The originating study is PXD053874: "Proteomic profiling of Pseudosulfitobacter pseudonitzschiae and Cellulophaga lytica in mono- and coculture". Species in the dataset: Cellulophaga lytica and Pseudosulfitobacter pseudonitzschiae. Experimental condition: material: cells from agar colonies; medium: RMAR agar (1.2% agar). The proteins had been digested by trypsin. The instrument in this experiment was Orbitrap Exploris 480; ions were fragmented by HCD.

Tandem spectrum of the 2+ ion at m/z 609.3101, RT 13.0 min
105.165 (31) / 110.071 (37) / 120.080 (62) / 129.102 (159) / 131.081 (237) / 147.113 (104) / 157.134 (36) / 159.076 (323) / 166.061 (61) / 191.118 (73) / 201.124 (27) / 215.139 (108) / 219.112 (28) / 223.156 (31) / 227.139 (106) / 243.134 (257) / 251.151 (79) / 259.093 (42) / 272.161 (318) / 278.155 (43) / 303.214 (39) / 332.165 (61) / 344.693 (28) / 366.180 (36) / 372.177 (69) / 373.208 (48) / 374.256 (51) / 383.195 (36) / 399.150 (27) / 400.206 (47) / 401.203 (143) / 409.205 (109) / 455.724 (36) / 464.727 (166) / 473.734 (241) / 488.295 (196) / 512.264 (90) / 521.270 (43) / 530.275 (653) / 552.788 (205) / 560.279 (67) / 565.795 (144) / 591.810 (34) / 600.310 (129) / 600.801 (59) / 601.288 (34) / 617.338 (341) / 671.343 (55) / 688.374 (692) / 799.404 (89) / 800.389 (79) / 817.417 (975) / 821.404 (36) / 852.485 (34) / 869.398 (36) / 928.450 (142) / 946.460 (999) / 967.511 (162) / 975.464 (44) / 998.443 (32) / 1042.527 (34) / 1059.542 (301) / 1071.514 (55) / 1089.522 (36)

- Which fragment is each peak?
  946.460 → y8
817.417 → y7
688.374 → y6
530.275 → y9²⁺
617.338 → y5
159.076 → b2
272.161 → b3
1059.542 → y9
243.134 → LE internal
473.734 → y8²⁺
131.081 → a2
488.295 → y4
464.727 → y8-H2O²⁺
129.102 → y1-H2O
565.795 → y10²⁺
401.203 → b4
928.450 → y8-H2O
600.310 → precursor-H2O²⁺
215.139 → LE-CO internal
147.113 → y1
799.404 → y7-H2O
800.389 → y7-NH3
372.177 → LEE internal
600.801 → precursor-NH3²⁺
1071.514 → b10
671.343 → y6-NH3
373.208 → a4
400.206 → y7-H2O²⁺
521.270 → y9-H2O²⁺
259.093 → EE internal
303.214 → y2
383.195 → b4-H2O
1042.527 → y9-NH3
601.288 → b6
344.693 → y6²⁺

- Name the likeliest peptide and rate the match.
  SALEEAENARK
Chance of being right: 0.99
Not ruled out: n/a